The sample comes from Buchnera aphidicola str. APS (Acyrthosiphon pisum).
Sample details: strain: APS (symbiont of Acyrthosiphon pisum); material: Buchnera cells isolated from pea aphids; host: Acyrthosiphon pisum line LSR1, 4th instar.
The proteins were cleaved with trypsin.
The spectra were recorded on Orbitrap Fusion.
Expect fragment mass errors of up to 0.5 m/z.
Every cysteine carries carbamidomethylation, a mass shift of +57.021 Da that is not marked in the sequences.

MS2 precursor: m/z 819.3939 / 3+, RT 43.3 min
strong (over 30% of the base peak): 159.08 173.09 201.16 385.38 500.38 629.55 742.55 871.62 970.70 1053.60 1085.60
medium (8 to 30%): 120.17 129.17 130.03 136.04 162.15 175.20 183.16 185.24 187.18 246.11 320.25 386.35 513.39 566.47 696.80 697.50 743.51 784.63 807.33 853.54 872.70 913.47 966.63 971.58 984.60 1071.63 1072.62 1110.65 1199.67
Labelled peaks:
175.20 → y1
385.38 → y3
500.38 → y4
742.55 → y6
871.62 → y7
970.70 → y8
1085.60 → y9
1199.67 → y10
513.39 → b4
697.50 → b6
913.47 → b8
984.60 → b9
1071.63 → b10
853.54 → y7-H2O
566.47 → b5-H2O
966.63 → b9-H2O
1053.60 → b10-H2O
629.55 → b11^2+ or y5
784.63 → b14-H2O^2+ or b7
120.17 → imm F
159.08 → imm W
386.35 → y3 iso1
743.51 → y6 iso1
872.70 → y7 iso1
971.58 → y8 iso1
Best hit: FIHDAISEASWNDVELEDPIR, 0.99
Molecular formula: C109H162N28O37; Theoretical neutral mass: 2455.1656 Da; Bonds covered: 13 of 20; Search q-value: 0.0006; Protein match: Flagellar biosynthesis protein FlhA (flhA, P57335); Location: 347-367; Precursor neutral mass: 2455.160 Da; Order not fixed by the main ion series: F1-D4, A5-I6, S7-E8, L16-E17, P19-I20